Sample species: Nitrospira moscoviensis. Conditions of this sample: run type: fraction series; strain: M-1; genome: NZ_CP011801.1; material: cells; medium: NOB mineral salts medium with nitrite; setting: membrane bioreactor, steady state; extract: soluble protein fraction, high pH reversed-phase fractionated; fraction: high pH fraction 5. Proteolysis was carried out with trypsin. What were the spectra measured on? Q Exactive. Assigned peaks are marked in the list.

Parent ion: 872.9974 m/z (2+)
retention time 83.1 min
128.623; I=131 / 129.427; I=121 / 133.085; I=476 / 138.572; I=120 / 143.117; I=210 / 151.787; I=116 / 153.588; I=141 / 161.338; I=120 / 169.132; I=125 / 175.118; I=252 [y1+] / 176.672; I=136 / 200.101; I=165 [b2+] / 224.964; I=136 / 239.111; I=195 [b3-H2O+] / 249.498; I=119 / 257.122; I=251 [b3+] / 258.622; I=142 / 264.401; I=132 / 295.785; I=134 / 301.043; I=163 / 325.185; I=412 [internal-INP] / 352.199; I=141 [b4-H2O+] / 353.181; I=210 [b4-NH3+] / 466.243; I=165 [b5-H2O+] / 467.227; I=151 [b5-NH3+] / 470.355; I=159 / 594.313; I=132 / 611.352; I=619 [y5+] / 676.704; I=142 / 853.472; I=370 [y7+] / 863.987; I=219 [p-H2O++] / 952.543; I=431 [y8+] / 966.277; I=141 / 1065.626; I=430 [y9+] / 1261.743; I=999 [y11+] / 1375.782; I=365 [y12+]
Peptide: QAGINPVLVEIPPLER, probability 99%
PTMs: none | Chemical formula: C79H133N21O23 | Theoretical neutral mass: 1743.9883 Da | Mass error: -4.6 ppm | Intensity explained: 63% | Bond coverage: 9 of 15 | Protein match: Trigger factor (tig, A0A0K2G6S9) | Protein positions: 83-98 | Neutral mass: 1743.980 Da | Residues whose order the peaks leave open: Q1-A2, P6-V7, E10-I11, P12-E15